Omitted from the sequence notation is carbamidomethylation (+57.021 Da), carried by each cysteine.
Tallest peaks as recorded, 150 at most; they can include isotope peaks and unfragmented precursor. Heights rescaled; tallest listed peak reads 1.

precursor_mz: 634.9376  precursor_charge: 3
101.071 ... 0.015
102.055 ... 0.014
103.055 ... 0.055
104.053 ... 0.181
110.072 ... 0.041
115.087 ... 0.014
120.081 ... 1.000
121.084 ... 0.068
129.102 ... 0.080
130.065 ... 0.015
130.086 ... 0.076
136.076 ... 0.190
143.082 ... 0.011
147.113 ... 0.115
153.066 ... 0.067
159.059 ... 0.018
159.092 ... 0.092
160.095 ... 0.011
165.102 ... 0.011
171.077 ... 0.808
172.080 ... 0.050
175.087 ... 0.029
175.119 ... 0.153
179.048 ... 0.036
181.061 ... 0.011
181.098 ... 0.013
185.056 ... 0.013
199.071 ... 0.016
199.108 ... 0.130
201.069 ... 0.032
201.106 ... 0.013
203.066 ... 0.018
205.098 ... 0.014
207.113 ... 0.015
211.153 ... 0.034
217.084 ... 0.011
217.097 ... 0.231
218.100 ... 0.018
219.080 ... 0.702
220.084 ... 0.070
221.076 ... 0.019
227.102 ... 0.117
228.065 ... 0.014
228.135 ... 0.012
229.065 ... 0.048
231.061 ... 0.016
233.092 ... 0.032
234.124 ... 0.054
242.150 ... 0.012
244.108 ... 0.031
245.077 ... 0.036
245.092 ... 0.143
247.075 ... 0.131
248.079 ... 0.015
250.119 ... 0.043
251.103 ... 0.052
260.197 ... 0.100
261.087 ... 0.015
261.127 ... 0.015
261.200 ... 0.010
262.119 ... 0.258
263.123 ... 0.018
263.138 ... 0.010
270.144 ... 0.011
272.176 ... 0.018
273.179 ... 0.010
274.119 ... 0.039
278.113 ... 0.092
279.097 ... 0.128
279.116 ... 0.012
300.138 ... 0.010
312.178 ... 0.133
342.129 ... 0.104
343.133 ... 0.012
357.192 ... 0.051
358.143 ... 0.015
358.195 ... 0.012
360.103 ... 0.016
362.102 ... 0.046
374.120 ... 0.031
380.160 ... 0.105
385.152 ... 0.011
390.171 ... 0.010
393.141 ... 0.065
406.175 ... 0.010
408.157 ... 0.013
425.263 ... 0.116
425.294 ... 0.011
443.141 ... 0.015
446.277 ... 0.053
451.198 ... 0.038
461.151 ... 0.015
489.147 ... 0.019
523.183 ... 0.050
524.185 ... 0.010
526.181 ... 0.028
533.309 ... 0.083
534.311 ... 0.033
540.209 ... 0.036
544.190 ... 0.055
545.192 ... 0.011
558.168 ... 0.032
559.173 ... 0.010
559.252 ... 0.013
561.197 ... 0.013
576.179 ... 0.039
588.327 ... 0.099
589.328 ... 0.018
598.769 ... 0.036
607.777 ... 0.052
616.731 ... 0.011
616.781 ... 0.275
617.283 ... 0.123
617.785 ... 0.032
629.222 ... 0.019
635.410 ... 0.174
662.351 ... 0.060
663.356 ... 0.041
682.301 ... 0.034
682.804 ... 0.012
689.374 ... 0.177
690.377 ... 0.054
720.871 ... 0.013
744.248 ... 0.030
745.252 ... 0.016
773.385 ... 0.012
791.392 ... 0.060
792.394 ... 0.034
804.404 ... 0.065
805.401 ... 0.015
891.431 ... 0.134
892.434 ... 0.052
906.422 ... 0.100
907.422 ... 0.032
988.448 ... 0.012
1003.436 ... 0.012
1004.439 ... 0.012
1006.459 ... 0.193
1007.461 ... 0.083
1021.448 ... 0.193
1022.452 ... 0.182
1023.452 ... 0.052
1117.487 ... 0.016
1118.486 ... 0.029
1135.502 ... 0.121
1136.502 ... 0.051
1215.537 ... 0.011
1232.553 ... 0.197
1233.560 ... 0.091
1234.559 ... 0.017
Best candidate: FNYDMPEDSDTYLHR, probability 0.99
Elemental formula: C83H115N21O29S
Monoisotopic mass: 1901.7890 Da
Mass error: +1.0 ppm
Bond coverage: 12 of 14
Precursor neutral mass: 1901.791 Da
Peptide ends: one end was not made by the enzyme
Order not fixed by the main ion series: F1-N2, Y3-D4
Labelled peaks: imm(E) at 102.055 | imm(M) at 104.053 | imm(H) at 110.072 | imm(F) at 120.081 | imm(F) 13C at 121.084 | imm(Y) at 136.076 | y1 at 175.119 | int DS-H2O at 185.056 | int PE-CO at 199.108 | int DS at 203.066 | int DM-CO at 219.080 | int DM-CO 13C at 220.084 | int PE at 227.102 | a2 at 234.124 | b2-H2O at 244.108 | int ED at 245.077 | b2-NH3 at 245.092 | int DM at 247.075 | int DM 13C at 248.079 | int NY-CO at 250.119 | int YD-CO at 251.103 | b2 at 262.119 | b2 13C at 263.123 | int NY at 278.113 | int YD at 279.097 | int NY 13C at 279.116 | y2 at 312.178 | int PED at 342.129 | int PED 13C at 343.133 | int MPE at 358.143 | int NYD at 393.141 | b3-NH3 at 408.157 | y3 at 425.263 | b4-NH3 at 523.183 | int NYDM at 524.185 | b4 at 540.209 | int PEDSD at 544.190 | int PEDSD 13C at 545.192 | y9-H2O^2 at 559.252 | y4 at 588.327 | y4 13C at 589.328 | y10-H2O^2 at 607.777 | y10^2 at 616.781 | y10^2 13C at 617.283 | y10^2 13C2 at 617.785 | y11^2 at 682.301 | y11^2 13C at 682.804 | y5 at 689.374 | y5 13C at 690.377 | y6 at 804.404 | y6 13C at 805.401 | y7 at 891.431 | y7 13C at 892.434 | y8-H2O at 988.448 | y8 at 1006.459 | y8 13C at 1007.461 | y9-H2O at 1117.487 | y9 at 1135.502 | y9 13C at 1136.502 | y10-NH3 at 1215.537 | y10 at 1232.553 | y10 13C at 1233.560 | y10 13C2 at 1234.559

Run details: Organism(s): Homo sapiens. Proteins were subjected to digestion with trypsin. The measurements used Q Exactive HF as the mass spectrometer and HCD for fragmentation.